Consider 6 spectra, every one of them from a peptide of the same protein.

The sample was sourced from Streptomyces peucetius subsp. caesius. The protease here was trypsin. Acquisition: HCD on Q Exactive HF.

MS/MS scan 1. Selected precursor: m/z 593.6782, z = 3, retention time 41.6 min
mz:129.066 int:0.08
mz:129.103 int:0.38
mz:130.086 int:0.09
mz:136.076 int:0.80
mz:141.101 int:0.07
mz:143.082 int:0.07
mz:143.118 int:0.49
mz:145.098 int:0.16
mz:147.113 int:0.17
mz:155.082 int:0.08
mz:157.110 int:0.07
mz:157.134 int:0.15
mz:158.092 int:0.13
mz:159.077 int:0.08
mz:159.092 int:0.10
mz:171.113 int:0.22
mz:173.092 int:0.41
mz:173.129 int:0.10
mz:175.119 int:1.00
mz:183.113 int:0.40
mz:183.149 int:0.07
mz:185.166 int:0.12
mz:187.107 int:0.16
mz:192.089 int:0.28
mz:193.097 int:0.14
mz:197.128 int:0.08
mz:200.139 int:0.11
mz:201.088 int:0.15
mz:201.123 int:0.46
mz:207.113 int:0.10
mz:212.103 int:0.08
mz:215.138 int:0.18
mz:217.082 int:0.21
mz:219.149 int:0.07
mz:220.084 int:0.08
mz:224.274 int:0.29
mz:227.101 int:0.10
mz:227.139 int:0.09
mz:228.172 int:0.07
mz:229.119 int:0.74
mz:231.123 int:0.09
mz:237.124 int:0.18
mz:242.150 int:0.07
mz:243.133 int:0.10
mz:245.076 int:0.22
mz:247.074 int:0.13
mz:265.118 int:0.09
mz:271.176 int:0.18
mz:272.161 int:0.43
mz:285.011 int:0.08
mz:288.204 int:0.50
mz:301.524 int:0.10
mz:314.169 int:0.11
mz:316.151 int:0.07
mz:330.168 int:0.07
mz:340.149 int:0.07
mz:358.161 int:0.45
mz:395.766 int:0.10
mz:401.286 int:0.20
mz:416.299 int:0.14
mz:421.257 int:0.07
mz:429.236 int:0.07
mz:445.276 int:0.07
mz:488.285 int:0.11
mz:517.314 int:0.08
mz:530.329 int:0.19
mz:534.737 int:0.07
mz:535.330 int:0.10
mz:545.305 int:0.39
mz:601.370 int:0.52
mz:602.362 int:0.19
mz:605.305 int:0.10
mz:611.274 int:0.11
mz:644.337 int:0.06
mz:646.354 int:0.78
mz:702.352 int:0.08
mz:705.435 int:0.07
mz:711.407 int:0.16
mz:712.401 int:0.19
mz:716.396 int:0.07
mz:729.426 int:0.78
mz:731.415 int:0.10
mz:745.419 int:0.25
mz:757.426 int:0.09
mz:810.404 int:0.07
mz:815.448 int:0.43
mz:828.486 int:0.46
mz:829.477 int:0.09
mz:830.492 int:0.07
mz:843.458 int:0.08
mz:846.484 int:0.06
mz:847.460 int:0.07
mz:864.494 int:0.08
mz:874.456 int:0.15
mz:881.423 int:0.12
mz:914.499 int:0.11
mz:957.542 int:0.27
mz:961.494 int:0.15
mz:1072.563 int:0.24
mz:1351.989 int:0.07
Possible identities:
- GLVKHLGLSEVTGAELR 0.99
Identified fragments: 175.119: y1 +R | 288.204: y2 +L | 488.285: y4 +AE | 545.305: y5 +G | 646.354: y6 +T | 745.419: y7 +V | 874.456: y8 +E | 961.494: y9 +S | 171.113: b2 +GL | 535.330: b5 +VKH | 705.435: b7 +LG | 157.110: y1-H2O | 158.092: y1-NH3 | 271.176: y2-NH3 | 143.118: a2 | 314.169: int(AEL) | 316.151: int(SEV) | 330.168: int(LSE) | 421.257: int(HLGL) | 429.236: int(LSEV)

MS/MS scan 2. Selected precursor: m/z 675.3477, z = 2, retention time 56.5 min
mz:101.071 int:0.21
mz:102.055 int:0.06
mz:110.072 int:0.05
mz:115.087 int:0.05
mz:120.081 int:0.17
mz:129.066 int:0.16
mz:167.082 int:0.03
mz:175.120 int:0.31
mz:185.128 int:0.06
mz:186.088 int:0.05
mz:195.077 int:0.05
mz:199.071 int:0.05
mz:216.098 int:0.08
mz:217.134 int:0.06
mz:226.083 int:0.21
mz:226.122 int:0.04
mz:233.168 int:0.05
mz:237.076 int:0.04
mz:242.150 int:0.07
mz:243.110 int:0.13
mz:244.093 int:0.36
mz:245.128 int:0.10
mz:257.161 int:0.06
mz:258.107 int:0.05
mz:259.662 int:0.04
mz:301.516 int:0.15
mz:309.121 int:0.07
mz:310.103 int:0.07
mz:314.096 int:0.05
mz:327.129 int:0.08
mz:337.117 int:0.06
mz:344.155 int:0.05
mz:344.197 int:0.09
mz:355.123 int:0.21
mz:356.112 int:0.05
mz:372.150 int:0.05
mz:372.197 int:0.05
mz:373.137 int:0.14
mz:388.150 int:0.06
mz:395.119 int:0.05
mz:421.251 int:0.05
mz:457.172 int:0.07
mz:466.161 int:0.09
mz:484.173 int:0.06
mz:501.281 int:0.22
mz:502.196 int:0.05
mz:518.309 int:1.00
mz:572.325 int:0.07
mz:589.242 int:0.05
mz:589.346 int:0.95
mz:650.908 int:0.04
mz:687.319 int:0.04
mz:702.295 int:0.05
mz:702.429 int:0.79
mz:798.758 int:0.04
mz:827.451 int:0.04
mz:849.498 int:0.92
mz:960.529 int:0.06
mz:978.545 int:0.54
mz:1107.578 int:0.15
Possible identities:
- GANEEFLAPFVR 0.99
Identified fragments: 175.120: y1 +R | 421.251: y3 +FV | 518.309: y4 +P | 589.346: y5 +A | 702.429: y6 +L | 849.498: y7 +F | 978.545: y8 +E | 1107.578: y9 +E | 129.066: b2 +GA | 243.110: b3 +N | 372.150: b4 +E | 257.161: y2-NH3 | 501.281: y4-NH3 | 572.325: y5-NH3 | 960.529: y8-H2O | 226.083: b3-NH3 | 355.123: b4-NH3 | 484.173: b5-NH3 | 101.071: a2 | 344.155: a4 | 185.128: int(LA) | 186.088: int(AN) | 216.098: int(NE-CO) | 217.134: int(PF-CO) | 244.093: int(NE) | 245.128: int(PF) | 344.197: int(PFV) | 373.137: int(NEE) | 102.055: imm. E | 120.081: imm. F

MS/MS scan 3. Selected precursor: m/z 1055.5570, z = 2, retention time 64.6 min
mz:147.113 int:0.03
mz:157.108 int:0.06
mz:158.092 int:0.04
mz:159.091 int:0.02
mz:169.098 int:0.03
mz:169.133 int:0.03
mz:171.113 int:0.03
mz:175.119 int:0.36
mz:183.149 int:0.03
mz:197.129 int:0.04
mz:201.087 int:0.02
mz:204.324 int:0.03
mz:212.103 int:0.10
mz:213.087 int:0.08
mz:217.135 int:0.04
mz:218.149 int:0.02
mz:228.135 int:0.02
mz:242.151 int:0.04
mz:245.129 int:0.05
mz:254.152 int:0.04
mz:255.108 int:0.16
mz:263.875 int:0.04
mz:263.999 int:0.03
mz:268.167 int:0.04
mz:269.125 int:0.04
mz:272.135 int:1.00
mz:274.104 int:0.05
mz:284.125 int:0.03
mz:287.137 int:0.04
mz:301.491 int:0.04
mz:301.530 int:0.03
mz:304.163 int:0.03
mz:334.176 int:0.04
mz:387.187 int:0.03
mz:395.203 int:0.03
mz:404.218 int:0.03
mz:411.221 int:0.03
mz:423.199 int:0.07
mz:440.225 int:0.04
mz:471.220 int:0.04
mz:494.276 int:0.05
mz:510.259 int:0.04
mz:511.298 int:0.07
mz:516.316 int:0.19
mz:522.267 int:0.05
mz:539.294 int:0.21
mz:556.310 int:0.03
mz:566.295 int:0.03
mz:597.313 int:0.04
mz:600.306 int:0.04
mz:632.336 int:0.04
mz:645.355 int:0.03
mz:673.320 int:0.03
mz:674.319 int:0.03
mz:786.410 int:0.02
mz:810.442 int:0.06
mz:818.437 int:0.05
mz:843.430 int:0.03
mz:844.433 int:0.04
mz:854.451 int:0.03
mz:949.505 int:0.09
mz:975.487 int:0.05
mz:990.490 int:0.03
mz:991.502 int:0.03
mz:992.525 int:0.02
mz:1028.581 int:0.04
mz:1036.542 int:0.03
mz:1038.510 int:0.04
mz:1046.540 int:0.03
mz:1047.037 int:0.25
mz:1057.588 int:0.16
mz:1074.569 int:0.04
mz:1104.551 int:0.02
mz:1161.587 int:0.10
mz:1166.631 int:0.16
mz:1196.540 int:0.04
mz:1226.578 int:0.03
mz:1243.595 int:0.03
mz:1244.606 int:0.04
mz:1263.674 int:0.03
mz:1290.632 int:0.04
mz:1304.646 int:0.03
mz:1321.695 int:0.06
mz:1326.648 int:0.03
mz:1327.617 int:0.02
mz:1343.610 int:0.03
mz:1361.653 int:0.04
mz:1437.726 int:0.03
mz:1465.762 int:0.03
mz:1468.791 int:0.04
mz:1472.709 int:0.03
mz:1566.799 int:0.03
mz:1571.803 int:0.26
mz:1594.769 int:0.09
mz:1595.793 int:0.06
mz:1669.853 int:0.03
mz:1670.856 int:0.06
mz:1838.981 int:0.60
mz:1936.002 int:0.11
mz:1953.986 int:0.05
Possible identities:
- RDPAVPLAESVGAMAELVER 0.99
Identified fragments: 175.119: y1 +R | 304.163: y2 +E | 516.316: y4 +LV | 645.355: y5 +E | 975.487: y9 | 1074.569: y10 +V | 1161.587: y11 +S | 1290.632: y12 +E | 1361.653: y13 +A | 1571.803: y15 +PL | 786.410: y15++ | 1670.856: y16 +V | 1838.981: y18 +PA | 1953.986: y19 +D | 272.135: b2 +RD | 440.225: b4 +PA | 539.294: b5 +V | 949.505: b9 | 1036.542: b10 +S | 1263.674: b13 +VGA | 632.336: b13++ | 1465.762: b15 +MA | 1594.769: b16 +E | 854.451: b17++ +L | 1936.002: b19 +VE | 157.108: y1-H2O | 158.092: y1-NH3 | 287.137: y2-NH3 | 255.108: b2-NH3 | 423.199: b4-NH3 | 522.267: b5-NH3 | 510.259: b10-NH3++ | 511.298: a5 | 1566.799: a16 | 1046.540: precursor-H2O++ | 1047.037: precursor-NH3++ | 169.098: int(PA) | 169.133: int(VP-CO) | 171.113: int(AV) | 197.129: int(VP) | 201.087: int(AE) | 213.087: int(DP) | 228.135: int(VGA) | 268.167: int(PAV) | 284.125: int(DPA) | 387.187: int(AESV) | 411.221: int(PLAE)

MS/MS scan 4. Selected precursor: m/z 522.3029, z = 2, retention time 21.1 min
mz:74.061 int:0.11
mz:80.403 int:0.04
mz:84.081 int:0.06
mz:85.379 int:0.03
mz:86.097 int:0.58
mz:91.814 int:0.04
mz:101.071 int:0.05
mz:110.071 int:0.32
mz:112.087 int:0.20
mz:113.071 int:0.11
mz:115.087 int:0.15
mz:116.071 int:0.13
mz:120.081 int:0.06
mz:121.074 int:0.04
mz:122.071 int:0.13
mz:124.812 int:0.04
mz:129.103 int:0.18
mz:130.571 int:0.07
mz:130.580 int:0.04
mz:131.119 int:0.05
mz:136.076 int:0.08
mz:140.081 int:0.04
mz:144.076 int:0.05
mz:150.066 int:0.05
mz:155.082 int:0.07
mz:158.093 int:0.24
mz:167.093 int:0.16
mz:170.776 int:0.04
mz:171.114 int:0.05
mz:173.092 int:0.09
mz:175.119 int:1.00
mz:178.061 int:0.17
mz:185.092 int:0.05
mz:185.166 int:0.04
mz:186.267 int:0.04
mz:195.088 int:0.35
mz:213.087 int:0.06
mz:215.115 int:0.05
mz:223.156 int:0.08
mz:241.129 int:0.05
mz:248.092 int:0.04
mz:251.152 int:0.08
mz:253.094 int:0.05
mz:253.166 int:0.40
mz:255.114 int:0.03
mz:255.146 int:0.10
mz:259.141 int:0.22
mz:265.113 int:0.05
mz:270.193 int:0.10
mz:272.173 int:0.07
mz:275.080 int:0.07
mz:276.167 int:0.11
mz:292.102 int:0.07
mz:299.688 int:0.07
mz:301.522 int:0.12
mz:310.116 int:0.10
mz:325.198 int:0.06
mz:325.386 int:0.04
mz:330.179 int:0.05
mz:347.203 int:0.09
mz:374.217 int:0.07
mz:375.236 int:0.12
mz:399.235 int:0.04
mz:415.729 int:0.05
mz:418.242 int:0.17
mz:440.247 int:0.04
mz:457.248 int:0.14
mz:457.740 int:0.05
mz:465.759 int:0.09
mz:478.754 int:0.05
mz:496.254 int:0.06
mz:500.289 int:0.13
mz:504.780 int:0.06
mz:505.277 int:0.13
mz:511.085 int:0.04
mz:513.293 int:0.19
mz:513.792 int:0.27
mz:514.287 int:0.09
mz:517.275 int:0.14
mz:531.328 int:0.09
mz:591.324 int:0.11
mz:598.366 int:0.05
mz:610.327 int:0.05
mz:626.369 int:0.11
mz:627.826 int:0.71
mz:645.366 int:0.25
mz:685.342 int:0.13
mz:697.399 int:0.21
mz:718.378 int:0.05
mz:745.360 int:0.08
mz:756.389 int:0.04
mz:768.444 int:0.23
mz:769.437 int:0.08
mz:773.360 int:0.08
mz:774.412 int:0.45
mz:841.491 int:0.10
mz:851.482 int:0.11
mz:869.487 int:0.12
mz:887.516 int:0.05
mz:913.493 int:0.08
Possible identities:
- LRENLAATR 0.99
Identified fragments: 175.119: y1 +R | 276.167: y2 +T | 347.203: y3 +A | 418.242: y4 +A | 531.328: y5 +L | 645.366: y6 +N | 774.412: y7 +E | 465.759: y8++ +R | 270.193: b2 +LR | 399.235: b3 +E | 626.369: b5 +NL | 697.399: b6 +A | 768.444: b7 +A | 869.487: b8 +T | 158.093: y1-NH3 | 259.141: y2-NH3 | 330.179: y3-NH3 | 913.493: y8-NH3 | 457.248: y8-NH3++ | 253.166: b2-NH3 | 496.254: b4-NH3 | 851.482: b8-H2O | 598.366: a5 | 841.491: a8 | 513.293: precursor-H2O++ | 513.792: precursor-NH3++ | 155.082: int(AT-H2O) | 173.092: int(AT) | 74.061: imm. T | 86.097: imm. L/I | 112.087: imm. R-NH3

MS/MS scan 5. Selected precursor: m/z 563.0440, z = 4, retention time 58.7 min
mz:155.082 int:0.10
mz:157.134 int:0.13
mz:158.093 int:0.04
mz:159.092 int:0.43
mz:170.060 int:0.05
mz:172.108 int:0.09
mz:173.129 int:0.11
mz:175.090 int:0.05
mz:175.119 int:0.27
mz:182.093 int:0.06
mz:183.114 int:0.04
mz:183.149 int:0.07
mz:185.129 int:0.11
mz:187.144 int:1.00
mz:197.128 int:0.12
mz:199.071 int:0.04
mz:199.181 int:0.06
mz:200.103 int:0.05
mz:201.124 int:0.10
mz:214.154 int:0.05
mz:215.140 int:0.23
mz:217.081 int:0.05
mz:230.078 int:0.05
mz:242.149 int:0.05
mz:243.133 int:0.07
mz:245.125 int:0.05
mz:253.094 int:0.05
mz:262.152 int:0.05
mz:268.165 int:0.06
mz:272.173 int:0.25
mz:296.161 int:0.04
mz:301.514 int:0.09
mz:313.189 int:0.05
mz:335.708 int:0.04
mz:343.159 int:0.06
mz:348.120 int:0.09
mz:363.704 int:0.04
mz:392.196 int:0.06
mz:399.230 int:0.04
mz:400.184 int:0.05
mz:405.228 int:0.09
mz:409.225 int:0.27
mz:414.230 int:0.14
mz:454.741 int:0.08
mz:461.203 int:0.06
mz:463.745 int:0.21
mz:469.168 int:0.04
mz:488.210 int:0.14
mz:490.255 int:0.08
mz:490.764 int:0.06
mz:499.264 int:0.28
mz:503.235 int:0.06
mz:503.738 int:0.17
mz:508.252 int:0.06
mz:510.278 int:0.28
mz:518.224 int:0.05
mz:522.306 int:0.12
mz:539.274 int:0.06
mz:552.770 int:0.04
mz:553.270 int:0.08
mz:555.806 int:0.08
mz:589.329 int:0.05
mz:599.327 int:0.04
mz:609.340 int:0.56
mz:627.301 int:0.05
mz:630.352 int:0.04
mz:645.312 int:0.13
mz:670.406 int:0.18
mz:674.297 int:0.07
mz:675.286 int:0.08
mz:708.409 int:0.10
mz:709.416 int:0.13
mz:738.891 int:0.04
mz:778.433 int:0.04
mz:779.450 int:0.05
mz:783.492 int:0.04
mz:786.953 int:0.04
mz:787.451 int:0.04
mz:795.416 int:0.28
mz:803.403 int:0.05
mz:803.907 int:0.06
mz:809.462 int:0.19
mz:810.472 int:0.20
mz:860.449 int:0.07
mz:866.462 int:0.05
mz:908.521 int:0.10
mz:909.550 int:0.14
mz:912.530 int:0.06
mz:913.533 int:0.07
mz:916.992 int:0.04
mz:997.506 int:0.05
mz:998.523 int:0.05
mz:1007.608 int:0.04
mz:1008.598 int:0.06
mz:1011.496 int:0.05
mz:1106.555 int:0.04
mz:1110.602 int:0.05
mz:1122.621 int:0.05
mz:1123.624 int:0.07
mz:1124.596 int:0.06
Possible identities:
- EAHAVHPIAALQSEWSLFSR 0.99
Identified fragments: 175.119: y1 +R | 262.152: y2 +S | 409.225: y3 +F | 522.306: y4 +L | 609.340: y5 +S | 795.416: y6 +W | 1011.496: y8 +SE | 508.252: b5 | 645.312: b6 +H | 463.745: b9++ +PIA | 997.506: b10 +A | 499.264: b10++ | 1110.602: b11 +L | 555.806: b11++ | 158.093: y1-NH3 | 245.125: y2-NH3 | 392.196: y3-NH3 | 296.161: y5-H2O++ | 627.301: b6-H2O | 454.741: b9-H2O++ | 490.255: b10-H2O++ | 313.189: int(ALQ) | 405.228: int(AVHP) | 159.092: imm. W
Further peaks fit a co-eluting peptide: TLQALLESEHDVVTVVTHPR (4+, m/z 561.81): 215.140: b2 | 272.173: y2 | 510.278: y4 | 809.462: y7 | 1007.608: y9 | 1122.621: y10

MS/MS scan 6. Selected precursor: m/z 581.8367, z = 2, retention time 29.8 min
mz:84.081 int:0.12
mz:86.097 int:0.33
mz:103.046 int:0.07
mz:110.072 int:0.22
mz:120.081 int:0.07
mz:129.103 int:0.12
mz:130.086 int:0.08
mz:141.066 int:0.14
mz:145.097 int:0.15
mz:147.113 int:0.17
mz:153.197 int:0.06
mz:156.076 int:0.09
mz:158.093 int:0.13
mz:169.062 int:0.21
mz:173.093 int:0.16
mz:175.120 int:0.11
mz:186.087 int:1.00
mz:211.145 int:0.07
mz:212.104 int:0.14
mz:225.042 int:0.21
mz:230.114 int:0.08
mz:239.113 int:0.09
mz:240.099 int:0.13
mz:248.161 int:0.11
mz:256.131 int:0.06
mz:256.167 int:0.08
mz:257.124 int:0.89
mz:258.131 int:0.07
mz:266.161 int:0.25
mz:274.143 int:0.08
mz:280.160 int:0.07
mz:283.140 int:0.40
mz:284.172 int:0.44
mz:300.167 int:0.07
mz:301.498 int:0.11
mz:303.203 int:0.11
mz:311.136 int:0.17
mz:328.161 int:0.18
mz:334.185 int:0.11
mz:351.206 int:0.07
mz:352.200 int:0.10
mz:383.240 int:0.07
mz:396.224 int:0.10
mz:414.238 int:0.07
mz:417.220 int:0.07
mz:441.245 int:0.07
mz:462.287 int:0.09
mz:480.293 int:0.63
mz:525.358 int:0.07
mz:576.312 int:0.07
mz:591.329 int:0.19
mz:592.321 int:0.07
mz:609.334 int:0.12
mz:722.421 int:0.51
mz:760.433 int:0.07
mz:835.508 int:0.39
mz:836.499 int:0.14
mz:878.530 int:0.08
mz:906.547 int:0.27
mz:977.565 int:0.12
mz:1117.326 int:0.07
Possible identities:
- ANAALLEPVHK 0.99
Identified fragments: 147.113: y1 +K | 284.172: y2 +H | 383.240: y3 +V | 480.293: y4 +P | 609.334: y5 +E | 722.421: y6 +L | 835.508: y7 +L | 906.547: y8 +A | 186.087: b2 +AN | 257.124: b3 +A | 328.161: b4 +A | 441.245: b5 +L | 129.103: y1-H2O | 130.086: y1-NH3 | 266.161: y2-H2O | 591.329: y5-H2O | 169.062: b2-NH3 | 239.113: b3-H2O | 240.099: b3-NH3 | 311.136: b4-NH3 | 158.093: a2 | 300.167: a4 | 256.167: int(AAL) | 334.185: int(PVH) | 84.081: imm. K-NH3 | 86.097: imm. L/I | 110.072: imm. H

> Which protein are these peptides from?
Aldo/keto reductase (OGH68_10775, A0ABY6I4U2).

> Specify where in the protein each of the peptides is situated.
GANEEFLAPFVR (64-75), RDPAVPLAESVGAMAELVER (131-150), GLVKHLGLSEVTGAELR (151-167), EAHAVHPIAALQSEWSLFSR (168-187), ANAALLEPVHK (245-255), LRENLAATR (295-303).

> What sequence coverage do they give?
89 of the 337 residues, or 26%.